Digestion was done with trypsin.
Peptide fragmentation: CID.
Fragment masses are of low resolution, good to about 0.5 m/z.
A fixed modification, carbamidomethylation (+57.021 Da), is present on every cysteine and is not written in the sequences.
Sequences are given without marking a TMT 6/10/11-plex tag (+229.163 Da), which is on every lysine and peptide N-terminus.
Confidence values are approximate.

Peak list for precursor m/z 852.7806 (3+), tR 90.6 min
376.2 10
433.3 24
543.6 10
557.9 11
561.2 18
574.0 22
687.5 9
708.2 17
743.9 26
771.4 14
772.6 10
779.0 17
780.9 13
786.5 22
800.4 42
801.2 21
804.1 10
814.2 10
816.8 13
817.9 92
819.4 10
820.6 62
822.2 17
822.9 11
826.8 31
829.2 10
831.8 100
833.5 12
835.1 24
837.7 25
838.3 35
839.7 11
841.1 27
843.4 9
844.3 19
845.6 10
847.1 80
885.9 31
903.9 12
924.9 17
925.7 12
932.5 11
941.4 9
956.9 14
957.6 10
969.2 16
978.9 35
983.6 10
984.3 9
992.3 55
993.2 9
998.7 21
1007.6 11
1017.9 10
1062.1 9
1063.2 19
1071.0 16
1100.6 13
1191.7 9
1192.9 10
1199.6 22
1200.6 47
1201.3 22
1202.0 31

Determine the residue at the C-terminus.
Lysine, symbol K.

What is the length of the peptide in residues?
Length: 18 residues.

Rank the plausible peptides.
QSETRPGECVLTFNFQGK (prob. 0.99)

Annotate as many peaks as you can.
376.2 [y1], 433.3 [y2], 561.2 [y3], 708.2 [y4], 786.5 [y11^2], 941.4 [y14^2], 992.3 [y15^2], 557.9 [b8^2], 687.5 [b10^2], 743.9 [b11^2], 924.9 [b14^2], 998.7 [b15^2], 847.1 [precursor-H2O^3]

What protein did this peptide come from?
SH2B adapter protein 2 (Sh2b2, Q9JID9), residues 438 to 455.

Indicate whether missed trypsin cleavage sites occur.
Missed sites: 0.